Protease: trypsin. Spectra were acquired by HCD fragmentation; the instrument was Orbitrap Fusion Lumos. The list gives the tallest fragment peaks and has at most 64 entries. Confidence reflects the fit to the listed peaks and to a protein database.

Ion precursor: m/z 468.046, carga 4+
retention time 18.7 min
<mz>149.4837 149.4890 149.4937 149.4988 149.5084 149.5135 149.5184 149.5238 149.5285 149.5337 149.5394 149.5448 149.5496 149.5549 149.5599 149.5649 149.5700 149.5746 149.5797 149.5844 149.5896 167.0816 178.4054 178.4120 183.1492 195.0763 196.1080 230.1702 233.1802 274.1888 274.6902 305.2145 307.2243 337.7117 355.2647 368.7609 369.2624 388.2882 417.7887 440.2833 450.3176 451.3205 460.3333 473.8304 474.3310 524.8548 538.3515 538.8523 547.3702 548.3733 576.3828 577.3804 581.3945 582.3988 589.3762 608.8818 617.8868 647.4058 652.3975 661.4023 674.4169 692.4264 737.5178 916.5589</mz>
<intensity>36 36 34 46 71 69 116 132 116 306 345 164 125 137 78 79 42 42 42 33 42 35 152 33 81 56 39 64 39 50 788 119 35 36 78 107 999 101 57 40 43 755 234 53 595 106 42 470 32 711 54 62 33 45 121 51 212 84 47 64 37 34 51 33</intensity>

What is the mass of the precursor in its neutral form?
M = (m/z − 1.00728) × 4 = 1868.155 Da.

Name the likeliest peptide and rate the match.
{"[TMTpro]-K[TMTpro]PIETGSPK[TMTpro]": "firm, 99%"}

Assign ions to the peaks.
y1 +K[TMTpro] at 451.3205, y2 +P at 548.3733, y2 2+ at 274.6902, y4 +GS at 692.4264, b1 +[TMTpro]-K[TMTpro] at 737.5178, b1 2+ at 369.2624, b2 2+ +P at 417.7887, b3 2+ +I at 474.3310, b4 2+ +E at 538.8523, b5 2+ +T at 589.3762, b6 2+ +G at 617.8868, b7 2+ +S at 661.4023, y4-H2O at 674.4169, y4-H2O 2+ at 337.7117, b6-H2O 2+ at 608.8818, b7-H2O 2+ at 652.3975, intact tag at 305.2145

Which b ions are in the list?
b1, b2, b3, b4, b5, b6 and b7.